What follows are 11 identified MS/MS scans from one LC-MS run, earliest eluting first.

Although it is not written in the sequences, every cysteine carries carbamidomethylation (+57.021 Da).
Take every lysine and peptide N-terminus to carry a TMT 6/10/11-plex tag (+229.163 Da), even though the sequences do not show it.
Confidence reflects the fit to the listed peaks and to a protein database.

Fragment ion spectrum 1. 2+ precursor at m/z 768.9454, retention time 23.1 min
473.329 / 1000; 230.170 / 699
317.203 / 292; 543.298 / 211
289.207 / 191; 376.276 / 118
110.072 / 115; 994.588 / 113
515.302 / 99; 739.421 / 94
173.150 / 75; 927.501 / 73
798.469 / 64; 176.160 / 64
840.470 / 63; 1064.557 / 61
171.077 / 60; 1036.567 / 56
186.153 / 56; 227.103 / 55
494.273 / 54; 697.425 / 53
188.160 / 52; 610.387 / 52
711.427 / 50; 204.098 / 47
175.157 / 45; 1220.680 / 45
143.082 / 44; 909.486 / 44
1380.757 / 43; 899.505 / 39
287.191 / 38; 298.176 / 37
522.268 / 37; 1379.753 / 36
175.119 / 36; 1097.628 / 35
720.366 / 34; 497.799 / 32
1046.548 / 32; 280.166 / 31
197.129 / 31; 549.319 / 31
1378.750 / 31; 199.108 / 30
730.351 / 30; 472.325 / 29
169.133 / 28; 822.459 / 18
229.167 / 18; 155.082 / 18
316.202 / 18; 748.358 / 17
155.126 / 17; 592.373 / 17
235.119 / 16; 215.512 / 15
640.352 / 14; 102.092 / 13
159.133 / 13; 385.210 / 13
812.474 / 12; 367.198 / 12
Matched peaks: {"376.276": "y1", "473.329": "y2", "610.387": "y3", "697.425": "y4", "798.469": "y5", "994.588": "y7", "497.799": "y7(2+)", "1220.680": "y9", "317.203": "b1", "543.298": "b3", "640.352": "b4", "739.421": "b5", "840.470": "b6", "927.501": "b7", "1064.557": "b8", "592.373": "y3-H2O", "822.459": "b6-H2O", "909.486": "b7-H2O", "1046.548": "b8-H2O", "289.207": "a1", "515.302": "a3", "711.427": "a5", "812.474": "a6", "899.505": "a7", "1036.567": "a8", "169.133": "PV-CO internal", "197.129": "PV internal", "199.108": "PE-CO internal", "227.103": "PE internal", "235.119": "HP internal", "280.166": "PVT-H2O internal", "298.176": "PVT internal", "385.210": "PVTS internal", "522.268": "PVTSH internal", "110.072": "imm. H", "230.170": "cleaved tag"}
Putative peptide: SPEPVTSHPK
Est. probability: 99%
Chemical formula: C63[13C]8H115N15[15N]2O20
Calculated monoisotopic mass: 1535.8713 Da
Mass error: +3.2 ppm
Matched intensity: 80%

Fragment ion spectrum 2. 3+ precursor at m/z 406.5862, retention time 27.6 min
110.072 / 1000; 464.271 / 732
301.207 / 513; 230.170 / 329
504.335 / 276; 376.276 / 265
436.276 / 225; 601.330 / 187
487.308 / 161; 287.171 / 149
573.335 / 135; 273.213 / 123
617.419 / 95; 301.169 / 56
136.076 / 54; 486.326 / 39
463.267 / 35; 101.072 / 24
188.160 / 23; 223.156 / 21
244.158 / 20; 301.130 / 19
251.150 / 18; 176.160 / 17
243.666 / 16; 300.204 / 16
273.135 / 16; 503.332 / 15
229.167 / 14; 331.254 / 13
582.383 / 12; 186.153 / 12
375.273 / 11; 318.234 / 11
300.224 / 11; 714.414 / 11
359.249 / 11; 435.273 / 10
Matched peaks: {"376.276": "y1", "617.419": "y4", "301.207": "b1", "464.271": "b2", "601.330": "b3", "301.169": "b3(2+)", "359.249": "y1-NH3", "273.213": "a1", "436.276": "a2", "573.335": "a3", "273.135": "YH-CO internal", "301.130": "YH internal", "110.072": "imm. H", "136.076": "imm. Y", "230.170": "cleaved tag"}
Putative peptide: AYHAGLK
Est. probability: 90%
Chemical formula: C51[13C]8H94N12[15N]2O13
Calculated monoisotopic mass: 1216.7334 Da
Mass error: +2.8 ppm
Matched intensity: 80%

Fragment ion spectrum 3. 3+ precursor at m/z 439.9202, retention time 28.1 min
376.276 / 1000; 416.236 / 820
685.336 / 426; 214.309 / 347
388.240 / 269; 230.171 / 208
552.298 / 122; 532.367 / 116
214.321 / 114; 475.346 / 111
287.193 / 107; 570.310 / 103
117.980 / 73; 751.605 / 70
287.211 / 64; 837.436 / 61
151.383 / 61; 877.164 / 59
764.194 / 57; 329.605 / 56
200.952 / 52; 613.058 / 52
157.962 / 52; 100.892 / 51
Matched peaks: {"376.276": "y1", "475.346": "y2", "532.367": "y3", "287.193": "b1", "416.236": "b2", "570.310": "b4", "685.336": "b5", "552.298": "b4-H2O", "388.240": "a2", "230.171": "cleaved tag"}
Putative peptide: GEPGDTGVK
Est. probability: 99%
Chemical formula: C51[13C]8H98N12[15N]2O19
Calculated monoisotopic mass: 1316.7342 Da
Mass error: +3.5 ppm
Matched intensity: 74%

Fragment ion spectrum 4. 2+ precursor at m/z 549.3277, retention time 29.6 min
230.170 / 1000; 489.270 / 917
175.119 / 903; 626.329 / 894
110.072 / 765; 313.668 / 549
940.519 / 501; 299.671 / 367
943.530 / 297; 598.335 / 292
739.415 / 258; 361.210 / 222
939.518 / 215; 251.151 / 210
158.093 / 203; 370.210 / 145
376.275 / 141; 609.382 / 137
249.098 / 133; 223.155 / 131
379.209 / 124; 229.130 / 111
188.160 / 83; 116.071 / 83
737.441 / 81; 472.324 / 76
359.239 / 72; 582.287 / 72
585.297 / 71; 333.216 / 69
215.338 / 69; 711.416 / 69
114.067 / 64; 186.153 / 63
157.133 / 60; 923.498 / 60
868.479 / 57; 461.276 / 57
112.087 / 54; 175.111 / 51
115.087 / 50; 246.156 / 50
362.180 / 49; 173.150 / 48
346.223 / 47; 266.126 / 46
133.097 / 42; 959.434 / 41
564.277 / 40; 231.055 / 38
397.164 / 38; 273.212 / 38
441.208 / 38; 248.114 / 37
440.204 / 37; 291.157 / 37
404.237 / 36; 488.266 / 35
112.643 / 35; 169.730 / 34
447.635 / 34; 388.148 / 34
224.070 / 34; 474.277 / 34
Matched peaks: {"175.119": "y1", "246.156": "y2", "359.239": "y3", "472.324": "y4", "609.382": "y5", "737.441": "y6", "361.210": "b1", "489.270": "b2", "626.329": "b3", "739.415": "b4", "370.210": "b4(2+)", "158.093": "y1-NH3", "229.130": "y2-NH3", "333.216": "a1", "461.276": "a2", "598.335": "a3", "711.416": "a4", "223.155": "HL-CO internal", "251.151": "HL internal", "266.126": "QH internal", "379.209": "QHL internal", "110.072": "imm. H", "112.087": "imm. R-NH3", "230.170": "cleaved tag"}
Putative peptide: MQHLIAR
Est. probability: 99%
Chemical formula: C45[13C]4H85N14[15N]O11S
Calculated monoisotopic mass: 1096.6378 Da
Mass error: +2.8 ppm
Matched intensity: 64%

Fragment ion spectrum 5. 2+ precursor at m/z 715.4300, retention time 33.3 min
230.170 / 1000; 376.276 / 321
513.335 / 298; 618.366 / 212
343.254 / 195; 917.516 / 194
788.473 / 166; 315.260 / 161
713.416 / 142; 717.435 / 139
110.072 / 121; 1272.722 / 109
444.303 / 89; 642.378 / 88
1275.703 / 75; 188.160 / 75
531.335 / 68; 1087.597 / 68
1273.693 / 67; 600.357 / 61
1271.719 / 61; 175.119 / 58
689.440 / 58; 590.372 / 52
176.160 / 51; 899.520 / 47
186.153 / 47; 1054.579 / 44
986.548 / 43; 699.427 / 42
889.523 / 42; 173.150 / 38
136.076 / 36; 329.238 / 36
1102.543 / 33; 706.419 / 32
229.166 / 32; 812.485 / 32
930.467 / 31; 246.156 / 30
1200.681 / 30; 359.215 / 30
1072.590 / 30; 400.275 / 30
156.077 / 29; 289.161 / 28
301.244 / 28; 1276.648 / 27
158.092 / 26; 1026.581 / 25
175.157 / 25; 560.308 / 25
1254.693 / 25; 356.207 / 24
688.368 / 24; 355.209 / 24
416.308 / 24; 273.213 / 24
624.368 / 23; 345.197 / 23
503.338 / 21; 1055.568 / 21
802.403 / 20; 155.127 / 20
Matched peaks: {"376.276": "y1", "513.335": "y2", "642.378": "y3", "713.416": "y4", "812.485": "y5", "899.520": "y6", "986.548": "y7", "1087.597": "y8", "343.254": "b1", "444.303": "b2", "531.335": "b3", "618.366": "b4", "717.435": "b5", "788.473": "b6", "917.516": "b7", "1054.579": "b8", "624.368": "y3-H2O", "600.357": "b4-H2O", "699.427": "b5-H2O", "315.260": "a1", "416.308": "a2", "503.338": "a3", "590.372": "a4", "689.440": "a5", "889.523": "a7", "1026.581": "a8", "706.419": "p-H2O(2+)", "110.072": "imm. H", "230.170": "cleaved tag"}
Putative peptide: LTSSVAEHK
Est. probability: 99%
Chemical formula: C57[13C]8H110N14[15N]2O19
Calculated monoisotopic mass: 1428.8342 Da
Mass error: +7.8 ppm
Matched intensity: 75%

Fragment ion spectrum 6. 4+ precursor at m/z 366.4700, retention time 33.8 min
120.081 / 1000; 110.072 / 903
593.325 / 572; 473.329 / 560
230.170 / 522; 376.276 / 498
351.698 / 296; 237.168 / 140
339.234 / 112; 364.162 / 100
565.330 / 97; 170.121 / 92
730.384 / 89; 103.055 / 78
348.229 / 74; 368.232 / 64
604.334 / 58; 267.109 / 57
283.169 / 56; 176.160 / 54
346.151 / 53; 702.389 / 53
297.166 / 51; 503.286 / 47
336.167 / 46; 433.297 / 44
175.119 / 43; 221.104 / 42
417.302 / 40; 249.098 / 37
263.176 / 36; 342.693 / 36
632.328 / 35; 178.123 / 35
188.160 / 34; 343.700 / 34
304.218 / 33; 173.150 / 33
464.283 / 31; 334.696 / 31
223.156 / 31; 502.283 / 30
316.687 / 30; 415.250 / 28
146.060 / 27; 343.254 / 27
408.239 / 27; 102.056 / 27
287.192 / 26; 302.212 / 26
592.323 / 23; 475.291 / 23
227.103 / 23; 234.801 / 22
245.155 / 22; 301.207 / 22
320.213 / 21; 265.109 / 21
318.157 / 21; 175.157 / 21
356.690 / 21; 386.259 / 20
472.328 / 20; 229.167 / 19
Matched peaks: {"376.276": "y1", "473.329": "y2", "237.168": "y2(2+)", "464.283": "b2", "593.325": "b3", "297.166": "b3(2+)", "730.384": "b4", "356.690": "b4-H2O(2+)", "339.234": "a1", "565.330": "a3", "702.389": "a4", "227.103": "PE internal", "249.098": "EH-H2O internal", "267.109": "EH internal", "346.151": "PEH-H2O internal", "364.162": "PEH internal", "102.056": "imm. E", "110.072": "imm. H", "120.081": "imm. F", "230.170": "cleaved tag"}
Putative peptide: HPEHIFPK
Est. probability: 95%
Chemical formula: C64[13C]8H109N15[15N]2O15
Calculated monoisotopic mass: 1461.8498 Da
Mass error: +0.7 ppm
Matched intensity: 73%

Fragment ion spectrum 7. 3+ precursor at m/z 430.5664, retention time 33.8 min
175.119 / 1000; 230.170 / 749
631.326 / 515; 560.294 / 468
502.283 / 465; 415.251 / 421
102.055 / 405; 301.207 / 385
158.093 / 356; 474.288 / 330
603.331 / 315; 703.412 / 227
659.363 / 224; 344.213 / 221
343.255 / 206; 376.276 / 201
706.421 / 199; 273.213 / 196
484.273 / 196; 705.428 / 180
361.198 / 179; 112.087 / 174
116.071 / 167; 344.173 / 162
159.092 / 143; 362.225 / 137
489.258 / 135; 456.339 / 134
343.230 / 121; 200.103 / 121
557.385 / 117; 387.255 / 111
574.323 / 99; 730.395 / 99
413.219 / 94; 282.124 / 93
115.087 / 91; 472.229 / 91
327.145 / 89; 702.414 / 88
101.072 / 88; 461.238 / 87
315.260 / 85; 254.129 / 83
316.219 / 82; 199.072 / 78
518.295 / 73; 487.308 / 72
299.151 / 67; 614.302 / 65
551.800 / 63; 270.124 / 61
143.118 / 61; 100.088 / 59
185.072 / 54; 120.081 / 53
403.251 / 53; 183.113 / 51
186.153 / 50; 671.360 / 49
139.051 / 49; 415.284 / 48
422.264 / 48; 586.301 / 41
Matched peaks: {"175.119": "y1", "361.198": "y2", "489.258": "y3", "560.294": "y4", "659.363": "y5", "301.207": "b1", "415.251": "b2", "502.283": "b3", "631.326": "b4", "730.395": "b5", "158.093": "y1-NH3", "344.173": "y2-NH3", "472.229": "y3-NH3", "484.273": "b3-H2O", "614.302": "b4-NH3", "273.213": "a1", "387.255": "a2", "474.288": "a3", "603.331": "a4", "200.103": "AQ internal", "101.072": "imm. Q", "102.055": "imm. E", "112.087": "imm. R-NH3", "159.092": "imm. W", "230.170": "cleaved tag"}
Putative peptide: ANSEVAQWR
Est. probability: 99%
Chemical formula: C53[13C]4H89N16[15N]O17
Calculated monoisotopic mass: 1288.6727 Da
Mass error: +3.6 ppm
Matched intensity: 66%

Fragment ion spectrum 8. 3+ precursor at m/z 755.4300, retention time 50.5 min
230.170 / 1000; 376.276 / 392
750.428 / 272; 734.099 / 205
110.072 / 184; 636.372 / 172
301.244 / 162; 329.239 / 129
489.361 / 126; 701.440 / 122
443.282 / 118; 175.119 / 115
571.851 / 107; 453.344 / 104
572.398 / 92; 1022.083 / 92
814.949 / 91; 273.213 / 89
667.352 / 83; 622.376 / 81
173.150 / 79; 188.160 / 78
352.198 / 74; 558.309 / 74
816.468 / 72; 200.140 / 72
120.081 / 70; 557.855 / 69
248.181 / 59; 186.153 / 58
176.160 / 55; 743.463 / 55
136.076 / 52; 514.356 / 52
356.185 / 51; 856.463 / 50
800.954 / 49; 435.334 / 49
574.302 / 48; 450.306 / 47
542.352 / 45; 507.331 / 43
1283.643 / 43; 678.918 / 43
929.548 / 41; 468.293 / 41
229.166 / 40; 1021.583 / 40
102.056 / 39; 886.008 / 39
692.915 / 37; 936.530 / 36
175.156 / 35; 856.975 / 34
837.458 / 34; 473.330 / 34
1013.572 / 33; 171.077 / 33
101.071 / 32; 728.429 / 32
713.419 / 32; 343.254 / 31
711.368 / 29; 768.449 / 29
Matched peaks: {"376.276": "y1", "489.361": "y2", "329.239": "b1", "443.282": "b2", "542.352": "b3", "450.306": "b4(2+)", "507.331": "b5(2+)", "571.851": "b6(2+)", "636.372": "b7(2+)", "692.915": "b8(2+)", "750.428": "b9(2+)", "814.949": "b10(2+)", "572.398": "y3-CH4SO", "701.440": "y4-CH4SO", "816.468": "y5-CH4SO", "929.548": "y6-CH4SO", "301.244": "a1", "514.356": "a3", "734.099": "p-CH4SO(3+)", "102.056": "imm. E", "230.170": "cleaved tag"}
Putative peptide: VNVKNEEIDEM[Oxidation]IK
Est. probability: 99%
Chemical formula: C90[13C]12H173N20[15N]3O31S
Calculated monoisotopic mass: 2263.2702 Da
Mass error: -0.9 ppm
Matched intensity: 58%

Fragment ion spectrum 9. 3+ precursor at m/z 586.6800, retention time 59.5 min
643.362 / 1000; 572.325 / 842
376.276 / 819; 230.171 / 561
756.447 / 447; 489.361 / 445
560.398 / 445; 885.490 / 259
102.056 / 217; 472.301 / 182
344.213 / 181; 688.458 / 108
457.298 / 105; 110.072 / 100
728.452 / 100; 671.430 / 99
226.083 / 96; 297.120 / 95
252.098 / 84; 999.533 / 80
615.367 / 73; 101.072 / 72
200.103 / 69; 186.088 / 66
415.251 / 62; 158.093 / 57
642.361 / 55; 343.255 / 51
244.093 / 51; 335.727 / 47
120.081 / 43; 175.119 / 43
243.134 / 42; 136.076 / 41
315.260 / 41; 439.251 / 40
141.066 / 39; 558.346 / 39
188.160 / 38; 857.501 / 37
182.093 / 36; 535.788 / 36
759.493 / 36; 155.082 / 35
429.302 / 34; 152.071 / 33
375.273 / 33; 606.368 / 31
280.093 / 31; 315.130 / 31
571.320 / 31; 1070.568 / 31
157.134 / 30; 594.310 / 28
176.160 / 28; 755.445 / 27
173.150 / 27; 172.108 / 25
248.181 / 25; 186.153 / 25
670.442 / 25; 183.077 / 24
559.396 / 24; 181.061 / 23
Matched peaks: {"376.276": "y1", "489.361": "y2", "560.398": "y3", "688.458": "y4", "759.493": "y5", "344.213": "b1", "457.298": "b2", "572.325": "b3", "643.362": "b4", "756.447": "b5", "885.490": "b6", "999.533": "b7", "1070.568": "b8", "670.442": "y4-H2O", "671.430": "y4-NH3", "642.361": "y10-H2O(2+)", "429.302": "a2", "615.367": "a4", "728.452": "a5", "158.093": "NA-CO internal", "172.108": "AQ-CO internal", "186.088": "NA internal", "200.103": "AQ internal", "226.083": "EN-H2O internal", "243.134": "LE internal", "244.093": "EN internal", "297.120": "ENA-H2O internal", "315.130": "ENA internal", "101.072": "imm. Q", "102.056": "imm. E", "230.171": "cleaved tag"}
Putative peptide: NLDALENAQAIK
Est. probability: 99%
Chemical formula: C71[13C]8H134N18[15N]2O24
Calculated monoisotopic mass: 1757.0089 Da
Mass error: +5.3 ppm
Matched intensity: 82%

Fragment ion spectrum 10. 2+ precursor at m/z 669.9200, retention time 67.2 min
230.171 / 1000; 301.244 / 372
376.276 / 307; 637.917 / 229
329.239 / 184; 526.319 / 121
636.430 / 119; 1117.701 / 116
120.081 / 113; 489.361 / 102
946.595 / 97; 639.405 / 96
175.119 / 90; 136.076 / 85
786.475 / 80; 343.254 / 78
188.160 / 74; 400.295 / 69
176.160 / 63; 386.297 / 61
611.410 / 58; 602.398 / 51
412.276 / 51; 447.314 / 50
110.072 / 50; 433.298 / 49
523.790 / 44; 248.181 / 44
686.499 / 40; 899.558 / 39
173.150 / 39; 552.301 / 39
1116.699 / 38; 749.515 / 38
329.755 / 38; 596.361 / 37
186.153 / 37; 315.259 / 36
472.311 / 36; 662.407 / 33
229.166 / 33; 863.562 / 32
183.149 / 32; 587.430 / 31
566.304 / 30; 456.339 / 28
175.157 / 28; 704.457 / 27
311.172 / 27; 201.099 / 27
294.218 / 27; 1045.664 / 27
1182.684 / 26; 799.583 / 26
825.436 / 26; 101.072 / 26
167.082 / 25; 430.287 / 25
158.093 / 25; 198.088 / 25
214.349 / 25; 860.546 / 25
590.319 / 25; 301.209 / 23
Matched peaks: {"376.276": "y1", "489.361": "y2", "636.430": "y3", "749.515": "y4", "863.562": "y5", "329.239": "b1", "590.319": "b3", "946.595": "y6-CH4SO", "412.276": "b2-CH4SO", "526.319": "b3-CH4SO", "639.405": "b4-CH4SO", "786.475": "b5-CH4SO", "899.558": "b6-CH4SO", "301.244": "a1", "637.917": "p-CH4SO(2+)", "120.081": "imm. F", "230.171": "cleaved tag"}
Putative peptide: VM[Oxidation]NIFLK
Est. probability: 99%
Chemical formula: C57[13C]8H109N11[15N]2O14S
Calculated monoisotopic mass: 1337.8147 Da
Mass error: +8.0 ppm
Matched intensity: 61%

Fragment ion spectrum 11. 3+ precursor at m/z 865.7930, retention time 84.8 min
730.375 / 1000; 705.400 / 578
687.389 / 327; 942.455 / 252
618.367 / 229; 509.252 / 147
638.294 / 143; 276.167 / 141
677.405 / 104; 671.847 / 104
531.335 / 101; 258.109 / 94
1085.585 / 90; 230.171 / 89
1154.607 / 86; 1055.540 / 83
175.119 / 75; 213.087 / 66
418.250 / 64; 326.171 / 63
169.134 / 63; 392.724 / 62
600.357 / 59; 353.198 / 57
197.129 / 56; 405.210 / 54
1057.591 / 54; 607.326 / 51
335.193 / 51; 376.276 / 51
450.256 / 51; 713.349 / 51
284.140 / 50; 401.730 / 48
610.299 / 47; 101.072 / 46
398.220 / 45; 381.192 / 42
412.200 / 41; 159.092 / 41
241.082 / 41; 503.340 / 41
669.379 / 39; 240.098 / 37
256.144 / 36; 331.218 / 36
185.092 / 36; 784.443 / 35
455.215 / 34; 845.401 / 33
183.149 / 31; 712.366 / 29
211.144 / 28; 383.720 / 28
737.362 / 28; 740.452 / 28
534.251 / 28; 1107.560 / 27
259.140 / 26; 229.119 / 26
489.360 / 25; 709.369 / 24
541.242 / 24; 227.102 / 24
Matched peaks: {"175.119": "y1", "276.167": "y2", "405.210": "y3", "534.251": "y4", "730.375": "y6", "845.401": "y7", "942.455": "y8", "1055.540": "y9", "1154.607": "y10", "331.218": "b1", "418.250": "b2", "531.335": "b3", "618.367": "b4", "705.400": "b5", "1085.585": "b8", "259.140": "y2-NH3", "712.366": "y6-H2O", "713.349": "y6-NH3", "600.357": "b4-H2O", "687.389": "b5-H2O", "784.443": "b6-H2O", "503.340": "a3", "677.405": "a5", "1057.591": "a8", "169.134": "PV-CO internal", "183.149": "LP-CO internal", "185.092": "SP internal", "197.129": "PV internal", "211.144": "LP internal", "213.087": "PD internal", "229.119": "EV internal", "240.098": "QE-H2O internal", "256.144": "PW-CO internal", "258.109": "QE internal", "284.140": "PW internal", "326.171": "LPD internal", "381.192": "PPW internal", "412.200": "PWQ internal", "455.215": "PVEE internal", "509.252": "PPWQ internal", "541.242": "PWQE internal", "638.294": "PPWQE internal", "737.362": "PPWQEV internal", "101.072": "imm. Q", "159.092": "imm. W", "230.171": "cleaved tag"}
Putative peptide: TSLSSPPWQEVVLPDPVEETR
Est. probability: 99%
Chemical formula: C113[13C]4H184N27[15N]O38
Calculated monoisotopic mass: 2594.3431 Da
Mass error: +5.4 ppm
Matched intensity: 86%

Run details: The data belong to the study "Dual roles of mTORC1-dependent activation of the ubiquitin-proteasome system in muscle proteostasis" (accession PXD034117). The sample was prepared from Mus musculus. Digest: trypsin. Instrument | Q Exactive HF.